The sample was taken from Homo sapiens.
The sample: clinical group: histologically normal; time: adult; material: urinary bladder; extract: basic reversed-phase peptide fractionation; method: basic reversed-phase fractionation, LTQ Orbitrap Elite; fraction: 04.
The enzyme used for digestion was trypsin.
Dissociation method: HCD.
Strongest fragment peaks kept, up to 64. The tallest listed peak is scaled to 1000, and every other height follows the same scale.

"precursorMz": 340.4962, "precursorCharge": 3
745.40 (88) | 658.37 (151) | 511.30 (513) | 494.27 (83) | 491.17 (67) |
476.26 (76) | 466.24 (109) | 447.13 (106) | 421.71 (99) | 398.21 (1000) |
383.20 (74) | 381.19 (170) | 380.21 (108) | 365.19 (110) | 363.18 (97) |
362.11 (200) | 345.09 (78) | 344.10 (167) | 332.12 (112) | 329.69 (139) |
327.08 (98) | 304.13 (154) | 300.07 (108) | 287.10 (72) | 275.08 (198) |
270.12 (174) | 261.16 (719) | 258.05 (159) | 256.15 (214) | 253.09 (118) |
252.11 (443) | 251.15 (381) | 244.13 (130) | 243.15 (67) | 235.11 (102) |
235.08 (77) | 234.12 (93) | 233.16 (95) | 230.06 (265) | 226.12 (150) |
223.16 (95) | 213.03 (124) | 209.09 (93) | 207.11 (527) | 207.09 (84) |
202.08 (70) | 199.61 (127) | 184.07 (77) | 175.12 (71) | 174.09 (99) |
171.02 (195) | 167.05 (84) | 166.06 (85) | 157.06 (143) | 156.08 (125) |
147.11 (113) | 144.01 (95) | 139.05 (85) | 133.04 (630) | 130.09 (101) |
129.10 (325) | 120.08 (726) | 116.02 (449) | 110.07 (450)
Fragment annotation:
- y1, 147.11
- y2, 261.16
- y3, 398.21
- y3++, 199.61
- y4, 511.30
- y4++, 256.15
- y5, 658.37
- y5++, 329.69
- y6, 745.40
- b2, 275.08
- b3, 362.11
- y1-H2O, 129.10
- y1-NH3, 130.09
- y2-H2O, 243.15
- y2-NH3, 244.13
- y3-H2O, 380.21
- y3-NH3, 381.19
- y4-NH3, 494.27
- y7-NH3++, 421.71
- b2-NH3, 258.05
- b3-H2O, 344.10
- b3-NH3, 345.09
- b4-H2O, 491.17
- a1, 133.04
- int(NS-CO), 174.09
- int(NS-H2O), 184.07
- int(NS), 202.08
- int(SF-CO), 207.11
- int(LH-CO), 223.16
- int(SF), 235.11
- int(LH), 251.15
- int(HN), 252.11
- int(LHN), 365.19
- imm H, 110.07
- imm F, 120.08
Best hit: C[+57.0215]NSFLHNK
Posterior probability: 0.99
Elemental formula: C43H66N14O13S | Theoretical neutral mass: 1018.4654 Da | Precursor mass error: +1.3 ppm | Bond coverage: 6 of 7 | Protein's organism: Homo sapiens | Measured neutral mass: 1018.467 Da | Order not fixed by the main ion series: C1-N2